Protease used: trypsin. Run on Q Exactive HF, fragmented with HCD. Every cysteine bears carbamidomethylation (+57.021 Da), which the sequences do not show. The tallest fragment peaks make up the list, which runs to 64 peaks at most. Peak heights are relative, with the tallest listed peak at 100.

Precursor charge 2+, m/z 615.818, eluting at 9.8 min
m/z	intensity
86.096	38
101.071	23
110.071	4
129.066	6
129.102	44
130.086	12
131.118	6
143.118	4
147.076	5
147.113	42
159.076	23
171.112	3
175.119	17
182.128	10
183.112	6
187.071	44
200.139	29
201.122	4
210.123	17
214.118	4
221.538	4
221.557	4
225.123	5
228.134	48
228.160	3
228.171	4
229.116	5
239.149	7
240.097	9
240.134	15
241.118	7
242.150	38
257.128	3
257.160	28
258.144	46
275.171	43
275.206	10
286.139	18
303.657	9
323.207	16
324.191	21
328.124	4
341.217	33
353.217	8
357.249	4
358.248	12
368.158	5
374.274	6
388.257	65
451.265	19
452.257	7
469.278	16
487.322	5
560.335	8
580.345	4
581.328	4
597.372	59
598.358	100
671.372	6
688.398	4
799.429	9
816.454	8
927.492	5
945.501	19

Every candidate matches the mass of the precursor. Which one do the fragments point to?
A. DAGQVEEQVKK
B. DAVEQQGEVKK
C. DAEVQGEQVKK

B - DAVEQQGEVKK. Matched fragment ions of the b and y series: 4 for A, 9 for B and 6 for C.

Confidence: 99%
Ions assigned:
| m/z | ion |
|---|---|
| 147.11 | y1 |
| 275.21 | y2 |
| 374.27 | y3 |
| 560.34 | y5 |
| 688.40 | y6 |
| 816.45 | y7 |
| 945.50 | y8 |
| 187.07 | b2 |
| 286.14 | b3 |
| 129.10 | y1-H2O |
| 130.09 | y1-NH3 |
| 357.25 | y3-NH3 |
| 671.37 | y6-NH3 |
| 799.43 | y7-NH3 |
| 927.49 | y8-H2O |
| 159.08 | a2 |
| 258.14 | a3 |
| 101.07 | imm(Q) |